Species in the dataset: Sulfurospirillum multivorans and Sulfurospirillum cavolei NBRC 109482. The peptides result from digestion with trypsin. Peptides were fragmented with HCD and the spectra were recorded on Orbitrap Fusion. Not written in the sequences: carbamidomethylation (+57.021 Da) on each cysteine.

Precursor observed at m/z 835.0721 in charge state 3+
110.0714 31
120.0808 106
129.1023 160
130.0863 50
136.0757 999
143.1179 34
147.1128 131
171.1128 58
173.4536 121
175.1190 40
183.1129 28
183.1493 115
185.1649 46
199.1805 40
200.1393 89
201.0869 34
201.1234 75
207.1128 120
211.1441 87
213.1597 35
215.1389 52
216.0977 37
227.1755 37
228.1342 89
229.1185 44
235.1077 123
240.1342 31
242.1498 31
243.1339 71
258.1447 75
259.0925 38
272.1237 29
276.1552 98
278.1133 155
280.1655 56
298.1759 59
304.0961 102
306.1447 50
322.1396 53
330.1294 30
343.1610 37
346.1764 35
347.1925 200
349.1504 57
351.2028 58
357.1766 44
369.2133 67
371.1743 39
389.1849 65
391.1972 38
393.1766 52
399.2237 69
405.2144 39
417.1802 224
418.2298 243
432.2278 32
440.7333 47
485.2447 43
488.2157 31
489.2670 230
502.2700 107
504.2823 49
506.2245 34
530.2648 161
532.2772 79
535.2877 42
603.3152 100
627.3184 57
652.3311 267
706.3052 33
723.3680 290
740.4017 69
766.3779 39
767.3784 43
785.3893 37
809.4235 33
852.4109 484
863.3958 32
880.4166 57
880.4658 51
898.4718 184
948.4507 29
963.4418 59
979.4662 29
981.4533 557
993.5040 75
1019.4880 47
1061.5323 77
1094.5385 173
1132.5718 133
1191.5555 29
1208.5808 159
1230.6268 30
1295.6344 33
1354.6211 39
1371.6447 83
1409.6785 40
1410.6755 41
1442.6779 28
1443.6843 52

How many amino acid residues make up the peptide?
The peptide has 23 residues.

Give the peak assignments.
129.1023 is y1-18, 130.0863 is y1-17, 136.0757 is Y immonium, 143.1179 is a2, 147.1128 is y1, 171.1128 is b2, 183.1129 is int. IS-18, 183.1493 is int. LP-28, 200.1393 is int. NL-28, 201.0869 is int. EA, 201.1234 is int. IS, 207.1128 is int. AY-28, 211.1441 is int. LP, 215.1389 is int. LE-28, 228.1342 is int. NL, 229.1185 is int. DL, 235.1077 is int. AY, 243.1339 is int. LE, 258.1447 is y2-18, 259.0925 is int. EE, 272.1237 is int. AAE, 276.1552 is y2, 278.1133 is int. YN, 280.1655 is int. PIS-18, 298.1759 is int. PIS, 304.0961 is int. GMD, 306.1447 is int. AYA, 322.1396 is int. SAY, 330.1294 is int. EEA, 343.1610 is int. AAAE, 347.1925 is y3, 349.1504 is int. AYN, 357.1766 is int. NLE, 369.2133 is int. PISA, 389.1849 is a4, 391.1972 is int. YNL, 393.1766 is int. SAYA, 417.1802 is b4, 418.2298 is y4, 489.2670 is y5, 502.2700 is a5, 530.2648 is b5, 532.2772 is int. PISAY, 603.3152 is int. PISAYA, 627.3184 is b6, 652.3311 is y6, 723.3680 is y7, 740.4017 is b7, 809.4235 is b8-18, 852.4109 is y8, 880.4658 is b9-18, 898.4718 is b9, 963.4418 is y9-18, 981.4533 is y9, 1061.5323 is b10, 1094.5385 is y10, 1132.5718 is b11, 1191.5555 is y11-17, 1208.5808 is y11, 1295.6344 is b12, 1354.6211 is y12-17, 1371.6447 is y12, 1409.6785 is b13, 1410.6755 is b13 13C, 1442.6779 is y13

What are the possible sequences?
IGMDLPISAYAYNLEEAYAAAEK
Confidence: 0.99
Other candidates: none found

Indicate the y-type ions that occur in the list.
y1, y2, y3, y4, y5, y6, y7, y8, y9, y10, y11, y12 and y13.